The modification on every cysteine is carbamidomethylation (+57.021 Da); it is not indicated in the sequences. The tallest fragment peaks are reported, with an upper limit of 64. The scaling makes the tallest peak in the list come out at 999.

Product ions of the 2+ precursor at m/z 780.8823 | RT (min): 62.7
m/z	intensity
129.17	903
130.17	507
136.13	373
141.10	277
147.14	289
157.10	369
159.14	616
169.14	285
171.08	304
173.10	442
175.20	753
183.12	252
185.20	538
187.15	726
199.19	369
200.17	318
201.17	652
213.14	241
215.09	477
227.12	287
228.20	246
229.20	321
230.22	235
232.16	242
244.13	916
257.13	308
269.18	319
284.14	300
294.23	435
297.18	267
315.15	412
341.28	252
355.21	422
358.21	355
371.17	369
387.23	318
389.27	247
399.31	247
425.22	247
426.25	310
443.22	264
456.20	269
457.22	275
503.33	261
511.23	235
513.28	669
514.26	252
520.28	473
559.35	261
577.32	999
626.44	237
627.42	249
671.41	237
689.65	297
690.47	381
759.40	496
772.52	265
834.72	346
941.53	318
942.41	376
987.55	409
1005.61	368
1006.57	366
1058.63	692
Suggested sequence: ADGAQIDSLLGPEM[+15.9949]K
Conf.: 0.99
Modifications: oxidation on M14; Chemical formula: C65H109N17O25S; Error: -0.0 ppm; Bonds covered: 11 of 14; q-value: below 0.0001; Source protein: Carbamoyl phosphate synthase large chain (carB, A0QWS5); Location: 927-941; Taxon: Mycolicibacterium smegmatis; Residues whose order the peaks leave open: A1-D2, S8-L9, P12-E13
Annotation:
129.17	903	y1-H2O
130.17	507	n/a
136.13	373	n/a
141.10	277	n/a
147.14	289	y1
157.10	369	n/a
159.14	616	a2
169.14	285	b2-H2O
171.08	304	n/a
173.10	442	n/a
175.20	753	n/a
183.12	252	n/a
185.20	538	n/a
187.15	726	b2
199.19	369	n/a
200.17	318	n/a
201.17	652	n/a
213.14	241	n/a
215.09	477	n/a
227.12	287	b3-NH3
228.20	246	n/a
229.20	321	n/a
230.22	235	n/a
232.16	242	n/a
244.13	916	b3
257.13	308	n/a
269.18	319	n/a
284.14	300	n/a
294.23	435	y2
297.18	267	b4-H2O
315.15	412	b4
341.28	252	n/a
355.21	422	n/a
358.21	355	n/a
371.17	369	n/a
387.23	318	n/a
389.27	247	n/a
399.31	247	n/a
425.22	247	b5-H2O
426.25	310	b5-NH3
443.22	264	b5
456.20	269	n/a
457.22	275	n/a
503.33	261	y9^2 or y4-NH3
511.23	235	n/a
513.28	669	n/a
514.26	252	n/a
520.28	473	y4
559.35	261	y5-H2O
577.32	999	y5
626.44	237	n/a
627.42	249	n/a
671.41	237	b7
689.65	297	n/a
690.47	381	y6
759.40	496	n/a
772.52	265	n/a
834.72	346	n/a
941.53	318	n/a
942.41	376	n/a
987.55	409	n/a
1005.61	368	y9
1006.57	366	n/a
1058.63	692	n/a

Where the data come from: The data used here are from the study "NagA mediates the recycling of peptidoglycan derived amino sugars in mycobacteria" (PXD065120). Species: Mycolicibacterium smegmatis. Whole-cell proteomics of Mycobacterium smegmatis wild type and a nagA deletion mutant grown in 7H9 medium to mid-exponential phase. The study asks how loss of the GlcNAc-6-P deacetylase NagA changes cell wall related protein abundance. The protein sample was treated with trypsin for digestion. Instrument: Orbitrap Fusion. The fragment scans are low resolution (about ±0.5 m/z).